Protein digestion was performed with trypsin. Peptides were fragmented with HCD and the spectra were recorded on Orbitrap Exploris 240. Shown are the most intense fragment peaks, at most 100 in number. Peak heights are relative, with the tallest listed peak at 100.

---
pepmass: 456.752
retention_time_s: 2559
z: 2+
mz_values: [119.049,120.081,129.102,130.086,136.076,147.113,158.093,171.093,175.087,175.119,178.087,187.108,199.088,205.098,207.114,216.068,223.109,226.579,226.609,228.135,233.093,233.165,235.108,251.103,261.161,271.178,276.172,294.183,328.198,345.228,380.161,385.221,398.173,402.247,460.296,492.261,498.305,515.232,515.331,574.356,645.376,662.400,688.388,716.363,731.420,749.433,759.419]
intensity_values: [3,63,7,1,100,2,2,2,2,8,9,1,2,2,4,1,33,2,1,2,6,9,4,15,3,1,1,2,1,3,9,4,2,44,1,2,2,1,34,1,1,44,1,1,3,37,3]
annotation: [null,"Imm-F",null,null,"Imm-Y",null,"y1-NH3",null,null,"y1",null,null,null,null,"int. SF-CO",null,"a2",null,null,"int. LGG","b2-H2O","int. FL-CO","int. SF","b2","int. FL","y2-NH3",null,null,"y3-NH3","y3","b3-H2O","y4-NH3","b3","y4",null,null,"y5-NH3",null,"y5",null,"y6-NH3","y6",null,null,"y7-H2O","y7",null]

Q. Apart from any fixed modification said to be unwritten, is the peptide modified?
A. No.

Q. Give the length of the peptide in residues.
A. A total of 8 residues.

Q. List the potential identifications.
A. YSFLGGLR
Probability: 0.99
Next best: none

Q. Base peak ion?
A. The signal at m/z 136.076 corresponds to Imm-Y, namely the immonium ion of tyrosine.

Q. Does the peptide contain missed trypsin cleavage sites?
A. None were missed.

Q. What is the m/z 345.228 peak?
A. m/z 345.228 is labelled y3, which refers to the last 3 residues (GLR), charge 1+.